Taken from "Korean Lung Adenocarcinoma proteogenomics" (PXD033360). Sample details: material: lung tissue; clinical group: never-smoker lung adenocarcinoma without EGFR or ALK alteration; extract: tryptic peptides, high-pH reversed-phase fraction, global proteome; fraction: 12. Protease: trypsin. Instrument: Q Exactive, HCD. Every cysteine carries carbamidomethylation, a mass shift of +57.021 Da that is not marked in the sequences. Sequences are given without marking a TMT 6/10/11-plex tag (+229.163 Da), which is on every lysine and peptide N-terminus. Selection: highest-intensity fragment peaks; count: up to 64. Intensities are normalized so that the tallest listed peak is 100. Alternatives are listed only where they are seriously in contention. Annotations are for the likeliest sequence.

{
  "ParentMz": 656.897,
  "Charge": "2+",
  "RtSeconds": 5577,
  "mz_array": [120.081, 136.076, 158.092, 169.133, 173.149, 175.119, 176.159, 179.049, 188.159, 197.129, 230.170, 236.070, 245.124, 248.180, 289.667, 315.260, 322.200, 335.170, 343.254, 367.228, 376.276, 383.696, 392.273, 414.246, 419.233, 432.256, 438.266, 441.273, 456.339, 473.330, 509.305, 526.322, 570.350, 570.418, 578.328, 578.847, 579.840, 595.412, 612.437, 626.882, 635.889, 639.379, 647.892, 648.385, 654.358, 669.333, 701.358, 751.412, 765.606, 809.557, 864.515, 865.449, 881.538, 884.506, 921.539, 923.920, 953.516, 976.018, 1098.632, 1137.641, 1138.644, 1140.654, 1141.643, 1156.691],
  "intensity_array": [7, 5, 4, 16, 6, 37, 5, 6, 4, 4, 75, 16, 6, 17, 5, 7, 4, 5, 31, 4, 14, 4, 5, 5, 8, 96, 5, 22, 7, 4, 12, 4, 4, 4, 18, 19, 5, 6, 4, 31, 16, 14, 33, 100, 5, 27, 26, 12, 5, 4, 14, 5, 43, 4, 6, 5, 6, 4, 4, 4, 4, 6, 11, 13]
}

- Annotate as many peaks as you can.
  {"y1 +R": 175.119, "y4 +GLS": 432.256, "y7 +GPD": 701.358, "b1 +I": 343.254, "b2 +L": 456.339, "b3 +R": 612.437, "b6 +GPD": 881.538, "b6++": 441.273, "b8++ +GL": 526.322, "y1-NH3": 158.092, "y2-NH3": 245.124, "y4-H2O": 414.246, "y9-NH3": 953.516, "b3-NH3": 595.412, "b6-NH3": 864.515, "b7-NH3": 921.539, "a1": 315.260, "precursor-H2O++": 647.892, "precursor-NH3++": 648.385, "whole tag": 230.170}

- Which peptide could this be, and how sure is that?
  ILRGPDGLSR (confidence 0.98)